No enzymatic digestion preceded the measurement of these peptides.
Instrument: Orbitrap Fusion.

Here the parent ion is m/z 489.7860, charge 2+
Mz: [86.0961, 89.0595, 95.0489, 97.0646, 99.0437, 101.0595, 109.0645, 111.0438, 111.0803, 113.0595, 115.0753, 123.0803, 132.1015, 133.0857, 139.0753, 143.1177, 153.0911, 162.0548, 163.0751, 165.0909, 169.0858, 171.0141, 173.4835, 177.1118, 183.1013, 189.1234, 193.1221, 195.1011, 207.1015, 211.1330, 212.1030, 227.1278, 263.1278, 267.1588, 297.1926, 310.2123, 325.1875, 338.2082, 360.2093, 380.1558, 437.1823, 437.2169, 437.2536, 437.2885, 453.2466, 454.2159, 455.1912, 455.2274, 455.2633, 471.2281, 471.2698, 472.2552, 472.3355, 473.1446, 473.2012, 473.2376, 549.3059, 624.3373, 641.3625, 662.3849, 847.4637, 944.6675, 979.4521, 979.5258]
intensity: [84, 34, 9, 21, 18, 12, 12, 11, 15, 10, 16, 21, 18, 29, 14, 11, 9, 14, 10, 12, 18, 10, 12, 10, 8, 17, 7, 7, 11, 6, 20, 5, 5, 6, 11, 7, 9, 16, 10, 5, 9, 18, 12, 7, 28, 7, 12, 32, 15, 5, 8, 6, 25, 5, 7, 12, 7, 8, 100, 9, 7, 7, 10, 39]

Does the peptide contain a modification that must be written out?
Yes: cyclisation to pyroglutamate on the N-terminus.

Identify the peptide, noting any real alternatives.
(pyro)-QLLPGGLQGL (confident, 98%)

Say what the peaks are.
86.10: imm. L/I
132.10: y1+
189.12: y2+
212.10: internal-PGG
310.21: a3+
325.19: internal-LPGG
338.21: b3+
453.25: internal-PGGLQ
549.31: b6+
624.34: y7-NH3+
641.36: y7+
662.38: b7+
847.46: b9+